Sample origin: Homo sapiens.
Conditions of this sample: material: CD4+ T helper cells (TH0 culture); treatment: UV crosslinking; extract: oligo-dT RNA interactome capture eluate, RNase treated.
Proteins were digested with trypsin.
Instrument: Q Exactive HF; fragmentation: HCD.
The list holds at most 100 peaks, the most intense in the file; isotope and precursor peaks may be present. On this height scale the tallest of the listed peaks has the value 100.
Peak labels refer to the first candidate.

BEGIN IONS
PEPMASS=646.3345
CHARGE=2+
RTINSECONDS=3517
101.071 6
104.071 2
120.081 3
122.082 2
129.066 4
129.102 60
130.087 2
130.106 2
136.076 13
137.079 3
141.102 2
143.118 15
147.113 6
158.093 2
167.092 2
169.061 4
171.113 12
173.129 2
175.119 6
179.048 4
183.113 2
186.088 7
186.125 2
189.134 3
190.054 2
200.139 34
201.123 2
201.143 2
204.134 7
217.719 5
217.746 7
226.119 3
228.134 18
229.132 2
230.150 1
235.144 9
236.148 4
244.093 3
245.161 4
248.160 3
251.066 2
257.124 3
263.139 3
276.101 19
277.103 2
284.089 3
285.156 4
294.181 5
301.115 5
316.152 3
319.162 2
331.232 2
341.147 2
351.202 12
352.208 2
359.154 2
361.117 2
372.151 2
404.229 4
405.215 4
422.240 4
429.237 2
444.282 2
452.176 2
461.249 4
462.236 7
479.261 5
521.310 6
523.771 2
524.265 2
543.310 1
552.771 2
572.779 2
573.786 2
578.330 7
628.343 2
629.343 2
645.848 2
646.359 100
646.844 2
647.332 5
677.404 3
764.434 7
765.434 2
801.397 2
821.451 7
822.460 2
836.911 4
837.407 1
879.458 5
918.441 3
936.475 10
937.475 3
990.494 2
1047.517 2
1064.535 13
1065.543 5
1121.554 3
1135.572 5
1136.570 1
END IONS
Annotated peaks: no ion series assigned
Proposed sequence: no reliable match
Neutral mass: 1290.654 Da